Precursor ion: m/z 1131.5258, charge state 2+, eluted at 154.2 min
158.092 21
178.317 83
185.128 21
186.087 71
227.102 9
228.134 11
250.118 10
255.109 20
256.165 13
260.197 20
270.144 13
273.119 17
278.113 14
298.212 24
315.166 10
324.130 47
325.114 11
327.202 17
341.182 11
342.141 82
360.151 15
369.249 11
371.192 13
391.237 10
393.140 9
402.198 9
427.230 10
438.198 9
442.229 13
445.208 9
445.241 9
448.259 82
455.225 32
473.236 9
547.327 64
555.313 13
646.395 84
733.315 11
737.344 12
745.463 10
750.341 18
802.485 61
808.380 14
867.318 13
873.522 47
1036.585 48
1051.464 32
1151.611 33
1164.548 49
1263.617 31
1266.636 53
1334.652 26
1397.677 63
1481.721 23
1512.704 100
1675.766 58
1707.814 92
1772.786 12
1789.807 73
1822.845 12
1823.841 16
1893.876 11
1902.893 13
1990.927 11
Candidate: NASSINYDMDDYAGVVVGMLK
Confidence: confident
PTMs: none
Chemical formula: C97H152N24O34S2
Monoisotopic mass: 2261.0344 Da
Error: +1.2 ppm
Explained intensity: 67%
Backbone bonds with an ion: 18 of 20
Precursor neutral mass: 2261.037 Da
Residues the ladder does not order: N1-A2, L20-K21
Annotation: {"158.092": "a(2)", "186.087": "b(2)", "228.134": "IN internal", "250.118": "NY-CO internal", "255.109": "b(3)-H2O", "256.165": "GVV internal", "260.197": "y(2)", "273.119": "b(3)", "278.113": "NY internal", "298.212": "VVV internal", "315.166": "SIN internal", "327.202": "AGVV internal", "342.141": "b(4)-H2O", "360.151": "b(4)", "391.237": "y(3)", "393.140": "NYD internal", "402.198": "SSIN internal", "445.241": "a(5)", "448.259": "y(4)", "455.225": "b(5)-H2O", "473.236": "b(5)", "547.327": "y(5)", "646.395": "y(6)", "733.315": "b(7)-NH3", "745.463": "y(7)", "750.341": "b(7)", "802.485": "y(8)", "873.522": "y(9)", "1036.585": "y(10)", "1151.611": "y(11)", "1266.636": "y(12)", "1397.677": "y(13)", "1512.704": "y(14)", "1675.766": "y(15)", "1772.786": "y(16)-NH3", "1789.807": "y(16)", "1902.893": "y(17)"}

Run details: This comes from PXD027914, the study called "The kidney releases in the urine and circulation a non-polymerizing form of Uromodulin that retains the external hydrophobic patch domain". Sample details: organism: Homo sapiens; method: Orbitrap Fusion Lumos, trypsin digest, EThcD. Protein cleavage by trypsin. Note that fragmentation was by HCD.